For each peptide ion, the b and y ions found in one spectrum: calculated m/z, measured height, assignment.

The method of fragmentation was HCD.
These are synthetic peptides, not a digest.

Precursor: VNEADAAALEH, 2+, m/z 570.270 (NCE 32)
156.08	100	y1
214.12	80	b2
285.12	46	y2
343.16	48	b3
398.20	37	y3
469.24	46	y4
529.23	16	b5
540.28	44	y5
611.31	52	y6
726.34	84	y7
797.38	75	y8
926.42	63	y9
1040.46	23	y10

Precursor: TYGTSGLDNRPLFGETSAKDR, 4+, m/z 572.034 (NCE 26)
175.12	2	y1
265.12	20	b2
322.14	4	b3
339.18	5	y6²⁺
432.21	1	y8²⁺
489.28	2	y4
497.60	6	y13³⁺
505.75	2	y9²⁺
573.63	1	y15³⁺
576.31	4	y5
592.64	11	y16³⁺
610.82	2	y11²⁺
621.65	27	y17³⁺
655.33	12	y18³⁺
674.34	100	y19³⁺
677.36	4	y6
728.69	7	y20³⁺
745.89	6	y13²⁺
803.40	13	y14²⁺
806.40	1	y7
859.94	4	y15²⁺
863.42	2	y8
888.46	9	y16²⁺
931.97	12	y17²⁺

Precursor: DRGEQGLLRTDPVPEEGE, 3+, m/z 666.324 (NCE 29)
148.06	10	y1
205.08	14	y2
334.12	4	y3
513.28	1	b9²⁺
560.22	36	y5
563.80	3	b10²⁺
621.32	55	b11²⁺
669.84	7	b12²⁺
719.38	100	b13²⁺
832.42	21	b15²⁺
896.94	22	b16²⁺
925.46	8	b17²⁺

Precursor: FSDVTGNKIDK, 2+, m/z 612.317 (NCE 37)
147.11	30	y1
235.11	36	b2
262.14	30	y2
350.13	72	b3
375.22	20	y3
388.22	11	y7²⁺
437.75	6	y8²⁺
495.27	6	y9²⁺
503.32	16	y4
538.78	9	y10²⁺
617.36	12	y5
674.38	52	y6
775.43	100	y7
874.50	25	y8
989.53	28	y9
1076.56	24	y10

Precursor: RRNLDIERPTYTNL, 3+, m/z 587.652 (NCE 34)
132.10	14	y1
157.11	3	b2²⁺
214.13	6	b3²⁺
246.14	15	y2
270.67	1	b4²⁺
328.19	100	b5²⁺
347.19	1	y3
384.73	1	b6²⁺
449.25	6	b7²⁺
527.30	7	b8²⁺
655.36	6	b5
707.88	5	b11²⁺
758.40	5	b12²⁺
815.43	17	b13²⁺
864.46	3	y7
993.50	6	y8
1106.58	23	y9
1448.74	1	y12

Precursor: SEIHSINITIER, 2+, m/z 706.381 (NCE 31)
175.12	16	y1
217.08	27	b2
304.16	3	y2
330.17	3	b3
417.25	3	y3
467.22	19	b4
498.26	1	b9²⁺
518.29	10	y4
541.80	67	y9²⁺
554.26	10	b5
598.34	15	y10²⁺
631.38	6	y5
662.86	2	y11²⁺
667.34	1	b6
745.42	26	y6
781.38	3	b7
858.50	32	y7
894.47	4	b8
945.54	100	y8
1082.60	35	y9
1195.68	6	y10
1237.64	2	b11